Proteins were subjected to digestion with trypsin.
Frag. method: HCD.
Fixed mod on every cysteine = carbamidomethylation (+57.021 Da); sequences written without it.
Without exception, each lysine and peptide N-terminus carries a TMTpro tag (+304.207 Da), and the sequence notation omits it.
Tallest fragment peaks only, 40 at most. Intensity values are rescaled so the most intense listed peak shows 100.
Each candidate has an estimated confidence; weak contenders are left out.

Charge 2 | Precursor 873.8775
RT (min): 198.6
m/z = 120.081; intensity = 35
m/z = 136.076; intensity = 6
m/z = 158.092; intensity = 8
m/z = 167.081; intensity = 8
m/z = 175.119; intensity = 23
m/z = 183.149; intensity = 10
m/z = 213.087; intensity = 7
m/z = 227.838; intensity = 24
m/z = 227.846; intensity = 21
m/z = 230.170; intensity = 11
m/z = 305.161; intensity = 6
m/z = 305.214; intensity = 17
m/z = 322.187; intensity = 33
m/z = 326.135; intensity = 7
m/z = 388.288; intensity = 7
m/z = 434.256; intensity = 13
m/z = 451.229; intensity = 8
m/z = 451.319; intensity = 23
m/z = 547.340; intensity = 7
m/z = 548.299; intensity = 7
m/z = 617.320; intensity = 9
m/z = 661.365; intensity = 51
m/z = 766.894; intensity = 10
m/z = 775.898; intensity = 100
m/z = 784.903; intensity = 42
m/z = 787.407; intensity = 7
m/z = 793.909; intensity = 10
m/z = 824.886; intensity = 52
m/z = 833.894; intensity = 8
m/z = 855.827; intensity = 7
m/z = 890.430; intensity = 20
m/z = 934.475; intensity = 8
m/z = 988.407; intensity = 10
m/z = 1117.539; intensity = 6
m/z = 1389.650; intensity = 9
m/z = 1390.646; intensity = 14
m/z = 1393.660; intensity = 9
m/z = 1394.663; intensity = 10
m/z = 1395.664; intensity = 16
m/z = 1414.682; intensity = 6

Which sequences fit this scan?
ENS(ph)FGS(ph)PLEFR
Match confidence: 99%

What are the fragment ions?
175.119 -> y1 | 322.187 -> y2 | 451.229 -> y3 | 661.365 -> y5 | 434.256 -> b1 | 548.299 -> b2 | 158.092 -> y1-NH3 | 305.161 -> y2-NH3 | 787.407 -> y7-H3PO4 | 934.475 -> y8-H3PO4 | 617.320 -> b3-H3PO4 | 988.407 -> b6-H3PO4 | 824.886 -> precursor-H3PO4++ | 120.081 -> F immonium | 305.214 -> cleaved tag

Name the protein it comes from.
Serine/arginine repetitive matrix protein 2 (SRRM2, Q9UQ35), residues 1324 to 1334.